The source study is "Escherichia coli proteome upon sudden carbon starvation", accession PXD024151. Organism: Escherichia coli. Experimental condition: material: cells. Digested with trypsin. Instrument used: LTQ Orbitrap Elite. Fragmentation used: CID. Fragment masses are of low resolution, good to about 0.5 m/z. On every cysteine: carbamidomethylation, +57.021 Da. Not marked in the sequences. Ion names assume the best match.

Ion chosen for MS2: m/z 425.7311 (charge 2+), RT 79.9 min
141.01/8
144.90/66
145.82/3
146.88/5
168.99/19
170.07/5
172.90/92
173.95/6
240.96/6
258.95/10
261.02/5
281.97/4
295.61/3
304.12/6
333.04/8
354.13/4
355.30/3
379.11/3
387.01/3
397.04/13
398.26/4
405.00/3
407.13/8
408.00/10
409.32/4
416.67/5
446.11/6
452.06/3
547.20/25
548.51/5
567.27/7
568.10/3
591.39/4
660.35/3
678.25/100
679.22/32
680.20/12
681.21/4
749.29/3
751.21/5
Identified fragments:
* 144.90 = a2
* 146.88 = y1
* 172.90 = b2
* 304.12 = b3
* 333.04 = y2
* 387.01 = b4-H2O
* 405.00 = b4
* 416.67 = precursor-H2O^2
* 446.11 = y3
* 547.20 = y4
* 678.25 = y5
* 679.22 = y5 M+1
* 749.29 = y6
Peptide candidates: {"TAMTLWK": 0.99}
Modifications: none | Chemical formula: C39H63N9O10S | Calculated monoisotopic mass: 849.4419 Da | Matched intensity: 69% | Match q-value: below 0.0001 | Observed mass: 849.448 Da